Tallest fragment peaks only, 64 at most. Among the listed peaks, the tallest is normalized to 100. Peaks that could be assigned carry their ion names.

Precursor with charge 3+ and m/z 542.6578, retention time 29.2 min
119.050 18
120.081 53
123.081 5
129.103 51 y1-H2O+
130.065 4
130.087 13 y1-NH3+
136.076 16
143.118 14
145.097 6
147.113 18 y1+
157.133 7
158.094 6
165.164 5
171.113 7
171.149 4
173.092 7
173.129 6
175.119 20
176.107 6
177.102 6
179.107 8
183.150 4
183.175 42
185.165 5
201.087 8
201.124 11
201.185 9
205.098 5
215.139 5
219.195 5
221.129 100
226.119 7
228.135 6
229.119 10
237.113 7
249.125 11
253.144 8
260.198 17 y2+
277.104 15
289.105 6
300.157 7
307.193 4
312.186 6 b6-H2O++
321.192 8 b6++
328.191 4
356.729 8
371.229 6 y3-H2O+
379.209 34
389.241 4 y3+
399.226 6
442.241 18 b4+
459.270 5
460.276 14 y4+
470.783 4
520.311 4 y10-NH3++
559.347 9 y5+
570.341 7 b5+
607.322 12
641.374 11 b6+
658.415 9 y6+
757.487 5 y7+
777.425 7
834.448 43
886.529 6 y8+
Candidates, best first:
  RGIDKAVEVVVAELK 0.99
Precursor mass error: +0.2 ppm
Explained intensity: 26%
Observed mass: 1624.952 Da

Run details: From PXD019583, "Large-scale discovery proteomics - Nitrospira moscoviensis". The specimen is from Nitrospira moscoviensis. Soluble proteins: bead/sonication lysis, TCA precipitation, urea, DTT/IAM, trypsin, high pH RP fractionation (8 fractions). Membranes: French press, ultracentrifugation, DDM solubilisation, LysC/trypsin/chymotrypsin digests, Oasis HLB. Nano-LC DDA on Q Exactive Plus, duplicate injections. Experimental condition: strain: M-1; genome: NZ_CP011801.1; material: cells; medium: NOB mineral salts medium with nitrite; setting: membrane bioreactor, steady state; extract: membrane protein fraction (DDM solubilised). The protease here was trypsin.